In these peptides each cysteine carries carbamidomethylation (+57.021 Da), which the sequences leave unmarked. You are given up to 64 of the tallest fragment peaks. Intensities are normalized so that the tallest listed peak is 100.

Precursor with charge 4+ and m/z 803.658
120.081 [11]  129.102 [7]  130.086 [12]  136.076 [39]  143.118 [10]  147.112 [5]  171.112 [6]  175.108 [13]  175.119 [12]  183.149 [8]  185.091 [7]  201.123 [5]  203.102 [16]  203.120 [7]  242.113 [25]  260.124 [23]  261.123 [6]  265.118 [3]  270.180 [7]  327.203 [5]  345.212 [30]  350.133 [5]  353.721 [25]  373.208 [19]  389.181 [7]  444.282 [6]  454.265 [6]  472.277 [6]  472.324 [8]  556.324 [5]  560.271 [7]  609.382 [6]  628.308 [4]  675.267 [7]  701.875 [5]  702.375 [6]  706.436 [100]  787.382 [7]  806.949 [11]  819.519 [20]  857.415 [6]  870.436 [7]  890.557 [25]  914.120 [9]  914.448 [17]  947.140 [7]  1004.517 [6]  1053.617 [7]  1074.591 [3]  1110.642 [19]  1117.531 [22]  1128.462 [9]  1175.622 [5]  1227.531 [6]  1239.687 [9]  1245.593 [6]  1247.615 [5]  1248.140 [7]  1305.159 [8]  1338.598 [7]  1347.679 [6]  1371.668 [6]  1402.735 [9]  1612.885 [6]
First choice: TTGIVMDSGDGVTHT[+27.9949]VPIYEGYALPHAILR
Probability correct: 30%
Competing matches: TTGIVMDSGDGVT[+27.9949]HTVPIYEGYALPHAILR (prob. 30%); TTGIVMDS[+27.9949]GDGVTHTVPIYEGYALPHAILR (prob. 25%)
These differ only in where the modification sits.
Measured neutral mass: 3210.603 Da
Peak identities, assuming the first:
  136.076 immonium Y
  143.118 internal GI-CO
  171.112 internal GI
  175.108 a2
  175.119 y1
  185.091 b2-H2O
  201.123 internal VT
  203.102 b2
  242.113 b3-H2O
  260.124 b3
  270.180 internal GIV
  345.212 a4
  350.133 internal YEG
  353.721 y6++
  373.208 b4
  444.282 a5
  454.265 b5-H2O
  472.277 b5
  472.324 y4
  560.271 internal PIYEG
  609.382 y5
  701.875 y12++
  702.375 y12++ iso1
  706.436 y6
  806.949 y14++
  819.519 y7
  870.436 y24+++
  890.557 y8
  947.140 y26+++
  1053.617 y9
  1110.642 y10
  1175.622 y21++
  1239.687 y11
  1305.159 y24++
  1402.735 y12
  1612.885 y14

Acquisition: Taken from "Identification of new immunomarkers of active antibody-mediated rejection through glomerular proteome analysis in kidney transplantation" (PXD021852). Sample organism: Homo sapiens. Fifty glomerular sections laser-microdissected from FFPE biopsies; formalin cross-link reversal, short SDS-PAGE, in-gel trypsin digestion; nanoLC C18 50 cm, 55 min gradient, Orbitrap Fusion Lumos positive DDA HCD; Mascot search, label-free XIC quantification. The sample: material: laser-microdissected glomeruli from FFPE kidney allograft biopsy. Enzyme: trypsin. The instrument was Orbitrap Fusion Lumos.